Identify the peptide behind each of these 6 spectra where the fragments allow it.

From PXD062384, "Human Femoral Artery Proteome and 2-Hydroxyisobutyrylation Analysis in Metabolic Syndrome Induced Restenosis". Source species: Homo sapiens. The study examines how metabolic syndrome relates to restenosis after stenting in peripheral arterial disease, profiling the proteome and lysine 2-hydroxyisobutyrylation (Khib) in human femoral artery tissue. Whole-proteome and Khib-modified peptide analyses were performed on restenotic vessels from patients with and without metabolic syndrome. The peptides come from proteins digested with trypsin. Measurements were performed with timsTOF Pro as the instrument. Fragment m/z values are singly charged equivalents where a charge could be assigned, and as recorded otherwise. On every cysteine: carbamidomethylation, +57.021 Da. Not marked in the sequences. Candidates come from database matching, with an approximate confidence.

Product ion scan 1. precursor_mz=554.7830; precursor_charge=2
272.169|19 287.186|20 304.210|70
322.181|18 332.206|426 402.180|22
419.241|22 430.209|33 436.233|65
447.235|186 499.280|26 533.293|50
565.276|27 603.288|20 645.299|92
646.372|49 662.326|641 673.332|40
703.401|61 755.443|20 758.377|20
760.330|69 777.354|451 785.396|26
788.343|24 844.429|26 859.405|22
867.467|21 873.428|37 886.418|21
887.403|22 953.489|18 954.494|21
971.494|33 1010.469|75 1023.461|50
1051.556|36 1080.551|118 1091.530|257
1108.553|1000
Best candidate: unknown

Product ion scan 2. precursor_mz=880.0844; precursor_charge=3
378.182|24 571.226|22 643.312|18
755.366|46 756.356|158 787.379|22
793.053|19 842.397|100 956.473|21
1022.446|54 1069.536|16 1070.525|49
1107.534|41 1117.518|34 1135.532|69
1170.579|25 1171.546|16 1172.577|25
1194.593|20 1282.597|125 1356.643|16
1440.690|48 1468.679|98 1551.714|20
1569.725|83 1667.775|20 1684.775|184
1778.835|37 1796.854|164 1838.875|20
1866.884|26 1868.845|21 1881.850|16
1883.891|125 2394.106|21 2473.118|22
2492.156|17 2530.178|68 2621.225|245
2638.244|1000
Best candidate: FN(+0.98)GGGHINHSIFWTNLSPNGGGEPK (80%)
Explained peaks: b6 571.226; y8 755.366; y9 842.397; b10 1022.446; y11 1069.536; a11 1107.534; b11-H2O 1117.518; b11 1135.532; y12 1170.579; b12 1282.597; y13 1356.643; a13 1440.690; b13 1468.679; b14-H2O 1551.714; b14 1569.725; b16-H2O 1778.835; b16 1796.854; b17 1883.891; b24 2492.156; parent 2638.244

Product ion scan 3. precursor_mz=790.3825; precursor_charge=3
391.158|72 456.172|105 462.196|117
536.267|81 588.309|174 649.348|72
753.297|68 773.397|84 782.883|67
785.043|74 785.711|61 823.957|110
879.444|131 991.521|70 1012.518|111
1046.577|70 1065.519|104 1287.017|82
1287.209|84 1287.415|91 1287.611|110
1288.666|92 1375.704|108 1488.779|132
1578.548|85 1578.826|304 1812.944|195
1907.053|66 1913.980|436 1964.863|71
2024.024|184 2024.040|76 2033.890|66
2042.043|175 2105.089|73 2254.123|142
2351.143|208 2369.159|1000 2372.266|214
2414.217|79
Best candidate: DPDQTD(-18.01)GLGLSYLSSHIANVER (20%) or DPDQT(-18.01)DGLGLSYLSSHIANVER (15%)
Same sequence; the site is what is uncertain.
Explained peaks, taking the likeliest candidate: b4 456.172; y5 588.309; y14++ 773.397; y9 1012.518; y11 1288.666; y12 1375.704; y13 1488.779; y17 1812.944; y18 1913.980; y19-H2O 2024.024; y19 2042.043; y21 2254.123

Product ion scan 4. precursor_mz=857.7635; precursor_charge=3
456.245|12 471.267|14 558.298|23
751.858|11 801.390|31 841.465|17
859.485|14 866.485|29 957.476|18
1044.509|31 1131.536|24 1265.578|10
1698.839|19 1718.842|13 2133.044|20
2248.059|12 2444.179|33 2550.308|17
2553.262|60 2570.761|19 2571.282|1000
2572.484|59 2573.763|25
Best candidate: KPVDEYKDCHLAQVPSHTVVAR and a sodium ion in place of a proton (+21.982 Da), position not fixed by the fragments (35%)
Explained peaks: y8 866.485; parent 2571.282

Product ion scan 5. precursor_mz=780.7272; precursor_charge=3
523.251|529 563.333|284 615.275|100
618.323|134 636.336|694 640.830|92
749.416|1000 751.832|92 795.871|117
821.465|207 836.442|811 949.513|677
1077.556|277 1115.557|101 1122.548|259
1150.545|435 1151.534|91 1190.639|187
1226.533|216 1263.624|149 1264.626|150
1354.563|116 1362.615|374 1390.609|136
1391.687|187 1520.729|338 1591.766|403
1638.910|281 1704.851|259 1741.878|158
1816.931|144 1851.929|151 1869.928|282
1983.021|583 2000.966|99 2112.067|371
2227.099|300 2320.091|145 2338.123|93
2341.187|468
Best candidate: IDQ(+0.98)LEGDHQLIQEALIFDNK (60%) or IDQLEGDHQ(+0.98)LIQEALIFDNK (35%)
Same sequence; the site is what is uncertain.
Protein: Alpha-actinin-1 (ACTN1, P12814)
Residues: 685-704
Organism: Homo sapiens
Explained peaks, taking the likeliest candidate: y4 523.251; y5-H2O 618.323; y5 636.336; y6 749.416; y8 949.513; y9 1077.556; a10 1122.548; b10 1150.545; y10 1190.639; b11 1263.624; b11 isotope 1264.626; b12 1391.687; b13 1520.729; b14 1591.766; b15 1704.851; y16-H2O 1851.929; y16 1869.928; y17 1983.021; y18 2112.067; y19 2227.099

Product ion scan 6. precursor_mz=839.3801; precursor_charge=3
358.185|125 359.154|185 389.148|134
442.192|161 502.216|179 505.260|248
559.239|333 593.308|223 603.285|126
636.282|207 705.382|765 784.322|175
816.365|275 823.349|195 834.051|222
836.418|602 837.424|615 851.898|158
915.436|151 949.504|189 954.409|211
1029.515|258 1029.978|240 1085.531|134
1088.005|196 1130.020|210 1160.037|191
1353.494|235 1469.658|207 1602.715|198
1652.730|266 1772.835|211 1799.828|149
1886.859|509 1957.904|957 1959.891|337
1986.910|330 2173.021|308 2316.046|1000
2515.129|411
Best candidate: AEGSDVANAVLDGADCIMLSGETAK, carrying a sodium ion in place of a proton (+21.982 Da) at an undetermined site (40%)
Explained peaks: y5 505.260; b6 559.239; y7 705.382; y8 836.418; y8 isotope 837.424; y9 949.504; y22++ 1130.020; y15 1602.715; y17 1772.835; y18 1886.859; y19 1957.904; y23 2316.046